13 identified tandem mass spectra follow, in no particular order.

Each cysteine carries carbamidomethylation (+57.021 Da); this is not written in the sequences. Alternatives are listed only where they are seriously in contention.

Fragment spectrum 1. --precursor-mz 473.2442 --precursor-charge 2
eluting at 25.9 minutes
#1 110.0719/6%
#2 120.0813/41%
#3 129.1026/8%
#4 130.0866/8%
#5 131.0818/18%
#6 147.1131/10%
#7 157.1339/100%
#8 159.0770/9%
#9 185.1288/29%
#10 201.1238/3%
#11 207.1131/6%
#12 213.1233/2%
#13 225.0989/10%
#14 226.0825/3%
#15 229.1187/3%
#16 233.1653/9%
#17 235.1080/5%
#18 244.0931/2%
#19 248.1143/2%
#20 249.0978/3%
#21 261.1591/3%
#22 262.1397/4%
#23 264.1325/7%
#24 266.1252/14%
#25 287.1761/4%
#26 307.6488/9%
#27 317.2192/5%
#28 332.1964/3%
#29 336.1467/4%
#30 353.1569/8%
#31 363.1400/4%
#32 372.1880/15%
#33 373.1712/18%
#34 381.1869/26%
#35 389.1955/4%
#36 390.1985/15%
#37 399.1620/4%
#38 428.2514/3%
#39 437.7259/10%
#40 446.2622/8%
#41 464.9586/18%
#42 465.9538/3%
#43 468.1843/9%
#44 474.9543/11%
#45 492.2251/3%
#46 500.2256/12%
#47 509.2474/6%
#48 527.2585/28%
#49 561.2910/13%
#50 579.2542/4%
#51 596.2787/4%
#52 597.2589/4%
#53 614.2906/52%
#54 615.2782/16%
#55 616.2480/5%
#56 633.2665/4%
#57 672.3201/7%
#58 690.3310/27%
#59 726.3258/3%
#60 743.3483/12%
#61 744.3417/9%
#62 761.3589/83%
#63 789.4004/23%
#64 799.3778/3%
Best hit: ALFSHQDK
Posterior probability: 99%
Peak labels:
110.07	imm. H
120.08	imm. F
129.10	y1-H2O
130.09	y1-NH3
147.11	y1
157.13	a2
185.13	b2
207.11	int. FS-CO
225.10	int. SH
233.17	int. LF-CO
235.11	int. FS
244.09	int. QD
261.16	int. LF
262.14	y2
264.13	y4++
266.13	int. HQ
307.65	y5++
332.20	b3
353.16	int. SHQ
372.19	y3-H2O
373.17	y3-NH3
381.19	y6++
390.20	y3
437.73	y7++
468.18	int. SHQD
500.23	int. FSHQ
509.25	y4-H2O
527.26	y4
596.28	y5-H2O
597.26	y5-NH3
614.29	y5
743.35	y6-H2O
761.36	y6
799.38	b7

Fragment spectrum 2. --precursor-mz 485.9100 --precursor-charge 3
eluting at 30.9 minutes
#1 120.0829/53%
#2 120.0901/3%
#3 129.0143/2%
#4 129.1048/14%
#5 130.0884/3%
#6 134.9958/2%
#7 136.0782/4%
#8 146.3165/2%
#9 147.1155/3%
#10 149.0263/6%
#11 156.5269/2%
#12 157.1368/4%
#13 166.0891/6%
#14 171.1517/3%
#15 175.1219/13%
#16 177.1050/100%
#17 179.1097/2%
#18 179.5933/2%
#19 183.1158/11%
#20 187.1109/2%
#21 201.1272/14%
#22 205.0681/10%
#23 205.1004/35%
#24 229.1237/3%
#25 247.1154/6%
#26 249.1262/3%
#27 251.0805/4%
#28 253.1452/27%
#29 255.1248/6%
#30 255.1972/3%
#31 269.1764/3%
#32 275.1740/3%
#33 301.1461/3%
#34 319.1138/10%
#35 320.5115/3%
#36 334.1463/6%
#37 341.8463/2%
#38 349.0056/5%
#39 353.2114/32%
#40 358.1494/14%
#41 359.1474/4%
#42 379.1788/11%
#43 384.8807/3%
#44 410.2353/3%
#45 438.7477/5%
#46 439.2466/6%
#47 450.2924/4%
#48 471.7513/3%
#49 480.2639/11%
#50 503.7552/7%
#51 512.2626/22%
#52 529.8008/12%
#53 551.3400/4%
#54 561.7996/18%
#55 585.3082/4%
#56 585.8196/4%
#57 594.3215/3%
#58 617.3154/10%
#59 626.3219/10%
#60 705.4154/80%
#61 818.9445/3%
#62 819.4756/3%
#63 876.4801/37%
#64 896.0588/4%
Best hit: GFEVM(+15.99)GNPGTFKR
Posterior probability: 99%
Peak labels:
120.08	imm. F
175.12	y1
177.11	a2
201.13	int. EV-CO
205.07	int. M(+15.99)G
205.10	b2
229.12	int. EV
247.12	int. VM(+15.99)
249.13	int. TF
319.11	int. M(+15.99)GN
334.15	b3
353.21	y6++
410.24	y7++
438.75	y8++
450.29	y3
480.26	y9-CH4SO++
503.76	y9-NH3++
512.26	y9++
529.80	y10-CH4SO++
551.34	y4
561.80	y10++
594.32	y11-CH4SO++
617.32	y11-H2O++
626.32	y11++
705.42	y6
876.48	y8

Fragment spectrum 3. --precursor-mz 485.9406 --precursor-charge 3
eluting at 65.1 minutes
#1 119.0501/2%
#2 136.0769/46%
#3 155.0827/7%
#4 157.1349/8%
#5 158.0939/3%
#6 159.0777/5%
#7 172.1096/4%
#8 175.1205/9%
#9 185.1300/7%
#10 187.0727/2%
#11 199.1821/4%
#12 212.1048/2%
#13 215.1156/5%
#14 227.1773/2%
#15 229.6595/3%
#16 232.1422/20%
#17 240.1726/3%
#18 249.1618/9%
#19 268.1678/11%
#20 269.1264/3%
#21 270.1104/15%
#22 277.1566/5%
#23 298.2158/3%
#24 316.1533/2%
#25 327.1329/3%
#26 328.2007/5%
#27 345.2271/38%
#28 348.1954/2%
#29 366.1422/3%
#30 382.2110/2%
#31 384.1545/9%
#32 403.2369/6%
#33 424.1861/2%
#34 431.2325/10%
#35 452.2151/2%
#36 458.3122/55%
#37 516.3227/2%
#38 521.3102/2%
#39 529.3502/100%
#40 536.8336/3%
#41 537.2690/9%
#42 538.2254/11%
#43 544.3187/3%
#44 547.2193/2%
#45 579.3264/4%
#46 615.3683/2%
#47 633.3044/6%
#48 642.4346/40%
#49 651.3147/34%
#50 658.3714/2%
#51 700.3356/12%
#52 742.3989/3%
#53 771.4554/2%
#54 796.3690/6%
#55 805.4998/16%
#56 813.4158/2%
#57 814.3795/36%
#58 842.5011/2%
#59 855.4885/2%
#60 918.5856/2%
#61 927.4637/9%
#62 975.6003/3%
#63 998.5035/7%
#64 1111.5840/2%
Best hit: GGPGDPGLYLALLGR
Posterior probability: 99%
Peak labels:
136.08	imm. Y
155.08	int. GP
157.13	int. LA-CO
158.09	y1-NH3
175.12	y1
185.13	int. LA
199.18	int. LL-CO
212.10	b3
215.12	y2-NH3
227.18	int. LL
229.66	y4++
232.14	y2
249.16	int. LY-CO
268.17	int. PGL
269.13	b4
270.11	int. PGD
277.16	int. LY
298.22	int. LAL
327.13	int. GPGD
328.20	y3-NH3
345.23	y3
348.20	int. YLA
366.14	b5-H2O
384.15	b5
424.19	int. PGDPG
431.23	int. PGLY
458.31	y4
529.35	y5
536.83	y10++
537.27	int. PGDPGL
538.23	b7
544.32	int. PGLYL
633.30	b8-H2O
642.43	y6
651.31	b8
796.37	b9-H2O
805.50	y7
814.38	b9
918.59	y8
927.46	b10
975.60	y9
998.50	b11
1111.58	b12

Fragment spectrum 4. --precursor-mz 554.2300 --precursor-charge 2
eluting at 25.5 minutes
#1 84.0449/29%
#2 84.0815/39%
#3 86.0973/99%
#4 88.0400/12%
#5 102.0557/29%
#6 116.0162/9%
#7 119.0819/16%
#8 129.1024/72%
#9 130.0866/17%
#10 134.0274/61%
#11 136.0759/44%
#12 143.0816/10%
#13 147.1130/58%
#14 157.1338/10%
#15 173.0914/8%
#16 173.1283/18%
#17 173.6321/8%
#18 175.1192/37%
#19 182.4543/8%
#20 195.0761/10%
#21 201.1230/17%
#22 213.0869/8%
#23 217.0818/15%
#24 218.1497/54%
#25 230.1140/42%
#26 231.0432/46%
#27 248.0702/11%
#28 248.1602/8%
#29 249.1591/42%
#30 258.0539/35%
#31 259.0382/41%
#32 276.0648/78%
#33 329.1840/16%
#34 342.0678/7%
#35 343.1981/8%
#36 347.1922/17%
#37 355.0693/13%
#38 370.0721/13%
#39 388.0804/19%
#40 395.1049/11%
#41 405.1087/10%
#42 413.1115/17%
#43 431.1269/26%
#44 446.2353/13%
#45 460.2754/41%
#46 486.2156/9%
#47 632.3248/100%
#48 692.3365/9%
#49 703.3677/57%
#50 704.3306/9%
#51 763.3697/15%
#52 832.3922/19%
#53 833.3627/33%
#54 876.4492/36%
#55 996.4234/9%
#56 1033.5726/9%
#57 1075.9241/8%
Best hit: CN(+0.98)EAGDIEAK
Posterior probability: 90%
Peak labels:
84.04	imm. E-H2O
84.08	imm. K-NH3
86.10	imm. L/I
88.04	imm. D
102.06	imm. E
129.10	y1-H2O
130.09	y1-NH3
147.11	y1
201.12	y2-NH3
218.15	y2
248.07	a2
258.05	b2-H2O
259.04	b2-NH3
276.06	b2
329.18	y3-H2O
347.19	y3
388.08	b3-NH3
405.11	b3
460.28	y4
632.32	y6
703.37	y7

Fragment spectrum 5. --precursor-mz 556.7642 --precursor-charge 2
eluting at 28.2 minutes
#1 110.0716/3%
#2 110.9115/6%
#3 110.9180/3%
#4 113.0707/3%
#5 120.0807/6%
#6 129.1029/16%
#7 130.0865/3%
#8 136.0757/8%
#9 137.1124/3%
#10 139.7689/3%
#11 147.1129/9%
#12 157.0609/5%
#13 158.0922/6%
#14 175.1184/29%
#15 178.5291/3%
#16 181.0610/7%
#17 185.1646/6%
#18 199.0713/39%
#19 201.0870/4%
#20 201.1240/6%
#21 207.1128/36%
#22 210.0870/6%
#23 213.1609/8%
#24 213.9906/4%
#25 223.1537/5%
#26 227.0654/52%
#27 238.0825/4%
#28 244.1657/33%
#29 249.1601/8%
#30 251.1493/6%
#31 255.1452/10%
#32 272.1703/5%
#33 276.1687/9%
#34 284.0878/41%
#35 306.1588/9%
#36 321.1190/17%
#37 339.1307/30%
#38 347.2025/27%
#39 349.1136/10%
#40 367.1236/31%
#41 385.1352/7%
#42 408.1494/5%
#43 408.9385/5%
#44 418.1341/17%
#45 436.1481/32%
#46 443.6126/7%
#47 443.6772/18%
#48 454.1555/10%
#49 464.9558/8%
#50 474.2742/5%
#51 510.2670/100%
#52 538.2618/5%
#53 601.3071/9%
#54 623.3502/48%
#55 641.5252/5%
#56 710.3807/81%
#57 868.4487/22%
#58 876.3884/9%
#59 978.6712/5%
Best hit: (+42.01)-SDGTSLYATR
Posterior probability: 99%
Peak labels:
136.08	imm. Y
158.09	y1-NH3
175.12	y1
201.12	int. SL
227.07	b2-H2O
276.17	y2
284.09	b3-H2O
347.20	y3
385.14	b4-H2O
510.27	y4
623.35	y5
710.38	y6
868.45	y8

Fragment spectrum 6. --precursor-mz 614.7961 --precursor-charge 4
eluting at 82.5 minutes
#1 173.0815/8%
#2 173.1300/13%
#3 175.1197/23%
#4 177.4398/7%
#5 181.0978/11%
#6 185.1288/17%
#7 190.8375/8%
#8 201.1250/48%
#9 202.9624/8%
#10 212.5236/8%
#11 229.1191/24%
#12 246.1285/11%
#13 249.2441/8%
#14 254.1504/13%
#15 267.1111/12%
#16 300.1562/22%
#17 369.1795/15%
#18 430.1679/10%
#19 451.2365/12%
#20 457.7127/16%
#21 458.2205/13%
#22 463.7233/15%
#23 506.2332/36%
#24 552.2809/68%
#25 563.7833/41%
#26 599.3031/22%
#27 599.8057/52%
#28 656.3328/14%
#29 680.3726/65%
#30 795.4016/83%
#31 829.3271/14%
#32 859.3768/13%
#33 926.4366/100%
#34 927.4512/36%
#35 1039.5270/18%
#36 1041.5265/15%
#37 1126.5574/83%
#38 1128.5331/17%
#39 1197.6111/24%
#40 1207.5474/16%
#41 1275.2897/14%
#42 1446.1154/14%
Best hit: EKEHYCLADLASLMDKTFER
Posterior probability: 90%
Peak labels:
173.13	int. SL-CO
175.12	y1
185.13	int. LA
201.13	int. SL
229.12	int. DL
267.11	int. EH
300.16	int. LAD
369.18	b3-H2O
451.24	y3
463.72	y7++
506.23	b4-H2O
552.28	y4
563.78	y9++
599.30	y10++
680.37	y5
795.40	y6
829.33	b6-H2O
926.44	y7
1039.53	y8
1126.56	y9
1197.61	y10

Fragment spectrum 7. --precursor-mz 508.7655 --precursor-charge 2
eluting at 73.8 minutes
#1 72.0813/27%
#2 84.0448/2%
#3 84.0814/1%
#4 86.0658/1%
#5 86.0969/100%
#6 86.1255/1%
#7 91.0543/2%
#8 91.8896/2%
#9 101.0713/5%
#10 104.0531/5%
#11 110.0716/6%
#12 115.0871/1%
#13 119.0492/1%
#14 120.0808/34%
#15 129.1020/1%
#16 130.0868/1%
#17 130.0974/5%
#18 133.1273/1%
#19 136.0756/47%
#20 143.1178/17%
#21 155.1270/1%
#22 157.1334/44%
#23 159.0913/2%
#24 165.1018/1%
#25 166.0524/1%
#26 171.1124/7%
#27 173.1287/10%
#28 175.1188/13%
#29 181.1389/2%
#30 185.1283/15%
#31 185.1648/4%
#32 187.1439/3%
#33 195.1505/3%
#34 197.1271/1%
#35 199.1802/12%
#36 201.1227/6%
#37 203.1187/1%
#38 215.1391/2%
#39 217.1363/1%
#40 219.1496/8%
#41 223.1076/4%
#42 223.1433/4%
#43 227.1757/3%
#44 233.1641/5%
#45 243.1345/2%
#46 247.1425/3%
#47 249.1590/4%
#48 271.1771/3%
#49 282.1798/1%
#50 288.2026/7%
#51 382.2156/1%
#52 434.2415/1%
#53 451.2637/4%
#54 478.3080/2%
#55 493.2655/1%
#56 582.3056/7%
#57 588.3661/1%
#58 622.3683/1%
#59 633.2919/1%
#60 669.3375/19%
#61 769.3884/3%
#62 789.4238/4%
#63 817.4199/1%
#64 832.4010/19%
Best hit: ALYSMYLR
Posterior probability: 99%
Peak labels:
86.10	imm. L/I
104.05	imm. M
136.08	imm. Y
157.13	a2
175.12	y1
185.13	b2
271.18	y2-NH3
288.20	y2
434.24	y3-NH3
451.26	y3
582.31	y4
669.34	y5
832.40	y6

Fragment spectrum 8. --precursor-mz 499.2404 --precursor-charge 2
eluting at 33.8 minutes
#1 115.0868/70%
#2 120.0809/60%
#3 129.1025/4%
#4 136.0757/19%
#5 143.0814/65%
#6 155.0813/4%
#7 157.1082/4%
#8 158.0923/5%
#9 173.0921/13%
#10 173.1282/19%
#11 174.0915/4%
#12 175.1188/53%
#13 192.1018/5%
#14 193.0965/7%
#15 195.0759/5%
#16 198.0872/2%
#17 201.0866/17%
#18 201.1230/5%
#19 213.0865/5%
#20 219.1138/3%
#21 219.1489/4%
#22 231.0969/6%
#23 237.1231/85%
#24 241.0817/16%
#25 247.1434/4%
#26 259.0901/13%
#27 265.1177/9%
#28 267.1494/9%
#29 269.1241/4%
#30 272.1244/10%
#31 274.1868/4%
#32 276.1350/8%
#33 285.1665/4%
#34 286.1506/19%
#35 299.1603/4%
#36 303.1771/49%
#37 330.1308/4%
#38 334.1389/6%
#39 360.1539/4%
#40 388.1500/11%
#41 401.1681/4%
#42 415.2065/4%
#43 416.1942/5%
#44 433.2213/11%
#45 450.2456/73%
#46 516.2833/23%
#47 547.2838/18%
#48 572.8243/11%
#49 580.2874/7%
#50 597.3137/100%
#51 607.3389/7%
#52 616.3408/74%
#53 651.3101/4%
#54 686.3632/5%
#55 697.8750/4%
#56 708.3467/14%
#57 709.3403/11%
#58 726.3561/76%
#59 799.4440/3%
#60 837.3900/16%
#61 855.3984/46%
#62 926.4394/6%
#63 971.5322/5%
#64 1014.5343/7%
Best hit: AAQ(+0.98)EFFQR
Posterior probability: 99%
Peak labels:
115.09	a2
120.08	imm. F
143.08	b2
157.11	y1-H2O
158.09	y1-NH3
173.09	int. AQ(+0.98)-CO
175.12	y1
201.09	int. AQ(+0.98)
231.10	int. Q(+0.98)E-CO
241.08	int. Q(+0.98)E-H2O
259.09	int. Q(+0.98)E
272.12	b3
276.14	int. FQ
285.17	y2-H2O
286.15	y2-NH3
299.16	y4++
303.18	y2
330.13	int. AQ(+0.98)E
401.17	b4
433.22	y3-NH3
450.25	y3
580.29	y4-NH3
597.31	y4
708.35	y5-H2O
726.36	y5
837.39	y6-H2O
855.40	y6
926.44	y7

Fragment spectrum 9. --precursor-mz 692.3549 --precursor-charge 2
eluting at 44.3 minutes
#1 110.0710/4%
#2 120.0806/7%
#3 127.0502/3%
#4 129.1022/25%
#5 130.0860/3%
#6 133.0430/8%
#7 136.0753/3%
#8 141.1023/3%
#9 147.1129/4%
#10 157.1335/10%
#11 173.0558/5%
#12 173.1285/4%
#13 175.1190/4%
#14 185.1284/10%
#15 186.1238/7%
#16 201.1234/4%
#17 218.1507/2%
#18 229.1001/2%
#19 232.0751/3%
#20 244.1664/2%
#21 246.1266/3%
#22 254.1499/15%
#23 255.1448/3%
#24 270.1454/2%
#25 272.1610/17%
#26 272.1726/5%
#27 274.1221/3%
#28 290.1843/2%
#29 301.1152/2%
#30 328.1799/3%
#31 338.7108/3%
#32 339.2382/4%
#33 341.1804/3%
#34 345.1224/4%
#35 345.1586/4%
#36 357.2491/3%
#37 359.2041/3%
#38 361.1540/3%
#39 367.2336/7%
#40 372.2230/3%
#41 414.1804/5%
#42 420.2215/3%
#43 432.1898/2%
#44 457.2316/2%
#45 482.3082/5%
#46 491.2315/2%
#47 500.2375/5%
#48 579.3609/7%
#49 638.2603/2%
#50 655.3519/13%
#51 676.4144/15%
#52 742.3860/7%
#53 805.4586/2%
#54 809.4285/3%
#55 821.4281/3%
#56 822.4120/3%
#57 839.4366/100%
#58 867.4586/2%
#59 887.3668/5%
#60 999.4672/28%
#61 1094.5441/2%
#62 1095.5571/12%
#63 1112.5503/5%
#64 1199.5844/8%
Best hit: ALSLCPSPAQSPR
Posterior probability: 99%
Peak labels:
133.04	imm. C(cam)
157.13	a2
173.13	int. LS-CO
175.12	y1
185.13	b2
201.12	int. LS
244.17	a3
246.13	int. LC-CO
254.15	b3-H2O
255.14	y2-NH3
272.16	b3
272.17	y2
274.12	int. LC
328.18	y6++
345.12	int. CPS
359.20	y3
361.15	int. SLC
367.23	b4-H2O
420.22	y8++
491.23	y9-H2O++
500.24	y9++
655.35	y6
742.39	y7
821.43	y8-H2O
822.41	y8-NH3
839.44	y8
999.47	y9
1112.55	b11
1199.58	y11

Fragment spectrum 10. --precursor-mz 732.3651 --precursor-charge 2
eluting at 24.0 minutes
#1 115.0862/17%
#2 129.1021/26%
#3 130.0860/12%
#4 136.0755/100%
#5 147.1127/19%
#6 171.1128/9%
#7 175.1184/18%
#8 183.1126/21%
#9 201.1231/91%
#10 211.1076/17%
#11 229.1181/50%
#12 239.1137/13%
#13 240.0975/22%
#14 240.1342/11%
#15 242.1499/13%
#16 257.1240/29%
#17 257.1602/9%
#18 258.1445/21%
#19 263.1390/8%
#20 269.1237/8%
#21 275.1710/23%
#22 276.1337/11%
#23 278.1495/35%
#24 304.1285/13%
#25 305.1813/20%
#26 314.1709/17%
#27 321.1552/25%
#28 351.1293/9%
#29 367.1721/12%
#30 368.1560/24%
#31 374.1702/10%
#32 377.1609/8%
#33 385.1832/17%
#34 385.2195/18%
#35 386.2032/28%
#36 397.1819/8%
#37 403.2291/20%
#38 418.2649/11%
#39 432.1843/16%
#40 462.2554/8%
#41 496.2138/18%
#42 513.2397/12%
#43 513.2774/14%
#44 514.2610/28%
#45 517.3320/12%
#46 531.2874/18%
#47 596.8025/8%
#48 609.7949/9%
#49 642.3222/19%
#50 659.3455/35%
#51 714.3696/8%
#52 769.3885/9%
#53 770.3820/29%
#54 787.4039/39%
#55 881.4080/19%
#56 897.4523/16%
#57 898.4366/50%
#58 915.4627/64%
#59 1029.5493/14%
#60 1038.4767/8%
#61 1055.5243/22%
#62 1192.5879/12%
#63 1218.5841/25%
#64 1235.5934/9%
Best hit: EVYR(+0.98)QQQQQQK
Posterior probability: 99%
Peak labels:
129.10	y1-H2O
130.09	y1-NH3
136.08	imm. Y
147.11	y1
201.12	a2
211.11	b2-H2O
229.12	b2
257.12	int. QQ
257.16	y2-H2O
258.14	y2-NH3
263.14	int. VY
275.17	y2
321.16	int. YR(+0.98)
374.17	b3-H2O
385.18	int. QQQ
385.22	y3-H2O
386.20	y3-NH3
403.23	y3
513.24	int. QQQQ
513.28	y4-H2O
514.26	y4-NH3
531.29	y4
609.79	y9-NH3++
642.32	y5-NH3
659.35	y5
770.38	y6-NH3
787.40	y6
898.44	y7-NH3
915.46	y7
1055.52	y8-NH3
1218.58	y9-NH3

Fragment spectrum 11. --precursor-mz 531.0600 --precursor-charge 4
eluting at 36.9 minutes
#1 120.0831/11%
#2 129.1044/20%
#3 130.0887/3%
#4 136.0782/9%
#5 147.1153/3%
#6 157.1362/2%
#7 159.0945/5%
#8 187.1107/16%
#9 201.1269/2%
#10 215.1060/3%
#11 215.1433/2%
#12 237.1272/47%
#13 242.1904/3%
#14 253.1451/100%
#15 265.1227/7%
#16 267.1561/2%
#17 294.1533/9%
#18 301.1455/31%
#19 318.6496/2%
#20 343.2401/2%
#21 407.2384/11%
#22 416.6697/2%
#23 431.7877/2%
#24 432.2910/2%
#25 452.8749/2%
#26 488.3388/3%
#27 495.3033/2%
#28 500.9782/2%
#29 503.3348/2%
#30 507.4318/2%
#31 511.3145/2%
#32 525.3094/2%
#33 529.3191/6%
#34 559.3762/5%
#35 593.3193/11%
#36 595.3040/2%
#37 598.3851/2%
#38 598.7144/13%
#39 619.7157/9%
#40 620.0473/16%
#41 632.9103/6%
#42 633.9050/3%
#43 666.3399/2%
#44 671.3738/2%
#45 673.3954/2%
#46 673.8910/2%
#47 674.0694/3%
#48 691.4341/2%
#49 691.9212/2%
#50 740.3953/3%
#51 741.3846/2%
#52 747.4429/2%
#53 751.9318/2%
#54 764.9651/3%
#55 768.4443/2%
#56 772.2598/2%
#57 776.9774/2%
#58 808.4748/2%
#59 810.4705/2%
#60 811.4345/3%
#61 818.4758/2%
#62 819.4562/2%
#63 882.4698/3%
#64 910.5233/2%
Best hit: TYLKLHNKKLAAFWLM(+15.99)K
Posterior probability: 99%
Peak labels:
120.08	imm. F
129.10	y1-H2O
130.09	y1-NH3
136.08	imm. Y
147.12	y1
159.09	imm. W
237.13	a2
265.12	b2
294.15	y2
343.24	y3-CH4SO
407.24	y3
529.32	y4-CH4SO
593.32	y4
619.72	y15+++
620.05	y15+++ 13C
674.07	y16+++
691.43	b12++
740.40	y5
751.93	y12++
764.97	b13++
808.47	y13++
811.43	y6
882.47	y7

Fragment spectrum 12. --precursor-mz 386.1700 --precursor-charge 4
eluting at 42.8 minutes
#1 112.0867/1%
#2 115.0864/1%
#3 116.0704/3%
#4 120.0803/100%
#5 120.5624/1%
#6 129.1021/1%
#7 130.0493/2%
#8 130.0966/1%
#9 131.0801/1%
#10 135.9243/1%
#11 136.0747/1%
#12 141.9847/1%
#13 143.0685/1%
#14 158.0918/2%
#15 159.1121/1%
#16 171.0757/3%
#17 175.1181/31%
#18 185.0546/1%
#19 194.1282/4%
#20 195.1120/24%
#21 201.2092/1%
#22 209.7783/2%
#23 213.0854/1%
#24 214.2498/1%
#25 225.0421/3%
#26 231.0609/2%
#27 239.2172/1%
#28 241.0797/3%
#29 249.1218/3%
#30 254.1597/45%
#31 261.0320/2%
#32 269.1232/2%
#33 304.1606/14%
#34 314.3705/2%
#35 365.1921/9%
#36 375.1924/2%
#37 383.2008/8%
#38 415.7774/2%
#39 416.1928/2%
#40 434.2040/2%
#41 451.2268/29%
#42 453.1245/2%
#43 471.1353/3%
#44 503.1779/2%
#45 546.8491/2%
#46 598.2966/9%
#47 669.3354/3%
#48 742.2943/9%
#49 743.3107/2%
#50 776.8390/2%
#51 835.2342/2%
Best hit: RPEEDDMAFFER
Posterior probability: 99%
Peak labels:
112.09	imm. R-NH3
120.08	imm. F
158.09	y1-NH3
175.12	y1
231.06	int. DD
254.16	b2
304.16	y2
365.19	b3-H2O
383.20	b3
434.20	y3-NH3
451.23	y3
598.30	y4
669.34	y5
742.29	b6

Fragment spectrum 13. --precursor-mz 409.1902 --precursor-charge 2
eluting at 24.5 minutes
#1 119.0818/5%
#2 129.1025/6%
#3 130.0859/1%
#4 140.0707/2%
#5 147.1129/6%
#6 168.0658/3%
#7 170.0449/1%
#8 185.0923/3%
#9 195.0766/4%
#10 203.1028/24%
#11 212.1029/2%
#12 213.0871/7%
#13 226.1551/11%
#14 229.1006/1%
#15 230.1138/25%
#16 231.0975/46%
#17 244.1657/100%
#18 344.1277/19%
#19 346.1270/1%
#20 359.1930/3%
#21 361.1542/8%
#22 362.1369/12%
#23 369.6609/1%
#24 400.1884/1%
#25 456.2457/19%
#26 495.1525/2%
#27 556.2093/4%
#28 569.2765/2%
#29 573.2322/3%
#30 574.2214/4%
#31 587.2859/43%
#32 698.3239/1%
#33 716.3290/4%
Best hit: TQ(+0.98)MPDPK
Posterior probability: 99%
Peak labels:
129.10	y1-H2O
130.09	y1-NH3
147.11	y1
203.10	a2
213.09	b2-H2O
226.16	y2-H2O
229.10	int. MP
231.10	b2
244.17	y2
344.13	b3-H2O
359.19	y3
362.14	b3
400.19	p-H2O++
456.25	y4
556.21	b5-H2O
569.28	y5-H2O
574.22	b5
587.29	y5
698.32	y6-H2O
716.33	y6

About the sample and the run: Species of origin: Homo sapiens. Protein cleavage by trypsin. Method used for fragmentation: HCD.